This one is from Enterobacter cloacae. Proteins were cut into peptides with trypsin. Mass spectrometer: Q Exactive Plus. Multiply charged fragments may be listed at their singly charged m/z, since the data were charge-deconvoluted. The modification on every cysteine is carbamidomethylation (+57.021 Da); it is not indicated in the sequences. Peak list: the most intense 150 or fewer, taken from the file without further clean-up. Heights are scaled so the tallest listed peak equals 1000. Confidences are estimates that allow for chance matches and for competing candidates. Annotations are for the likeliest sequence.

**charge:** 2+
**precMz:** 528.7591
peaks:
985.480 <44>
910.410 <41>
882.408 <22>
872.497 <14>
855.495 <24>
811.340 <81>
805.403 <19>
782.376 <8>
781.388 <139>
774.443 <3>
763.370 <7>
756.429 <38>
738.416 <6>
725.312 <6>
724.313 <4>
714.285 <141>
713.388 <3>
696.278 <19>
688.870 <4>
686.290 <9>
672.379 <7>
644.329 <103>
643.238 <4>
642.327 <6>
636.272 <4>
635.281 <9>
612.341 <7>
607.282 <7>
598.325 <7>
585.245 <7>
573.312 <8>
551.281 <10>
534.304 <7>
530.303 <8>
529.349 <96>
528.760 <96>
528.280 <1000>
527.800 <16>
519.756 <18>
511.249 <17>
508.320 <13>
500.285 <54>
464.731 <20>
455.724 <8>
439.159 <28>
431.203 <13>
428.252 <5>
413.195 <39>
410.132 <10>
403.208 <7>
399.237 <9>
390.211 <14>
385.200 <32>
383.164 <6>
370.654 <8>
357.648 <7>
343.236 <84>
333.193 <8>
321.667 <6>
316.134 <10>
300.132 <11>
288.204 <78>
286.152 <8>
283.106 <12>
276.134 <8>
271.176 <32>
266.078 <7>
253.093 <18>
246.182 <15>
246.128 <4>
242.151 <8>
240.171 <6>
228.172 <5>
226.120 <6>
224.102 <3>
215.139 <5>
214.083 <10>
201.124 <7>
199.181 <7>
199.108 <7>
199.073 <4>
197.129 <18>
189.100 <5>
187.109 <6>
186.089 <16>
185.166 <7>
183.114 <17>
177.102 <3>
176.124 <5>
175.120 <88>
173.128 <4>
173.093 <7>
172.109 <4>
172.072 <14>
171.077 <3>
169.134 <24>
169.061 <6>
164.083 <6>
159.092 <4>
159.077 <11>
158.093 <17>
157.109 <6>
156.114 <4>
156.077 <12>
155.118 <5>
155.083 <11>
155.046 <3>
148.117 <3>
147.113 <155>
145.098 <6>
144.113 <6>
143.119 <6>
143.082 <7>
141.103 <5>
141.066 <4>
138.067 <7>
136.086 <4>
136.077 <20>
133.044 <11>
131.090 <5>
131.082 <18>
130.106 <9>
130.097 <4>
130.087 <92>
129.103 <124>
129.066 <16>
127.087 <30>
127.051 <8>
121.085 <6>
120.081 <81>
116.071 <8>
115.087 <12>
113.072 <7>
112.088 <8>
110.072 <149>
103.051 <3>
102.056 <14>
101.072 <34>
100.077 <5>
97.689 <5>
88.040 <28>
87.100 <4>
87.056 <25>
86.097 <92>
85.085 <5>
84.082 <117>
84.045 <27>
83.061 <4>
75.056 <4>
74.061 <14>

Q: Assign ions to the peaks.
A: 84.05 is Imm-E-H2O | 84.08 is Imm-K-NH3 | 85.09 is Imm-K-NH3 iso1 | 101.07 is a2 | 102.06 is Imm-E | 110.07 is Imm-H | 120.08 is Imm-F | 121.09 is Imm-F iso1 | 129.07 is b2 | 129.10 is y1-H2O | 130.09 is y1-NH3 | 130.11 is y1-H2O iso1 | 147.11 is y1 | 148.12 is y1 iso1 | 169.13 is internal PV-CO | 197.13 is internal PV | 228.17 is y2-H2O | 246.18 is y2 | 253.09 is internal HN(+0.98) | 276.13 is b3 | 343.24 is y3 | 357.65 is b7^2+ | 385.20 is a4 | 413.20 is b4 | 439.16 is internal HN(+0.98)GE | 455.72 is y8-H2O^2+ | 464.73 is y8^2+ | 519.76 is prec-H2O^2+ | 528.76 is prec^2+ | 585.25 is b6 | 644.33 is y6 | 686.29 is a7 | 696.28 is b7-H2O | 714.29 is b7 | 763.37 is y7-H2O | 781.39 is y7 | 811.34 is b8 | 882.41 is a9 | 910.41 is b9 | 985.48 is y9

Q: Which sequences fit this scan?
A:
1. AGFHN(+0.98)GEPVK | probable

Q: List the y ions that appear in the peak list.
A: y1, y2, y3, y6, y7, y8 and y9.

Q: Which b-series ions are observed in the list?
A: b2, b3, b4, b6, b7, b8 and b9.